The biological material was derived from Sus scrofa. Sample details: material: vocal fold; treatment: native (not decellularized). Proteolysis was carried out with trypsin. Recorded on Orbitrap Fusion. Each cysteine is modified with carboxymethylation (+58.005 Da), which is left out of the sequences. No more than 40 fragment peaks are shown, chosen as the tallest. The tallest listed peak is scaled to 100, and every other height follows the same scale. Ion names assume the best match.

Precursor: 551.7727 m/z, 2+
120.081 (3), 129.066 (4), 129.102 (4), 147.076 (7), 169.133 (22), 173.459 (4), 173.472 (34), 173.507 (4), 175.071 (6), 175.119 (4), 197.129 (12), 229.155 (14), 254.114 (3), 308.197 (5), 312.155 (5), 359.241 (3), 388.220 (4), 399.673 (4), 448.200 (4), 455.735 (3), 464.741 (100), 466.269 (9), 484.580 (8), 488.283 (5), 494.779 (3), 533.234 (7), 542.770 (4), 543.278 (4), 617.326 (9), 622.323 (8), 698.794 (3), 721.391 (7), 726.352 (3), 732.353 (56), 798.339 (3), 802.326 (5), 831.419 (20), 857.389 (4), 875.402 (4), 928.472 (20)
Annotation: 464.741 -> y8++; 732.353 -> y6+; 169.133 -> int PV-CO; 831.419 -> y7+; 928.472 -> y8+; 197.129 -> int PV; 617.326 -> y5+; 147.076 -> a2+; 175.071 -> b2+; 488.283 -> y4+; 312.155 -> int PVD; 542.770 -> p-H2O++; 175.119 -> y1+; 254.114 -> b3-H2O+; 359.241 -> y3+; 455.735 -> y8-H2O++
Ranked matches:
- SSPVDEEALR - 0.99
Molecular formula: C45H75N13O19; Intensity explained: 65%; Stretches of unproven order: A8-L9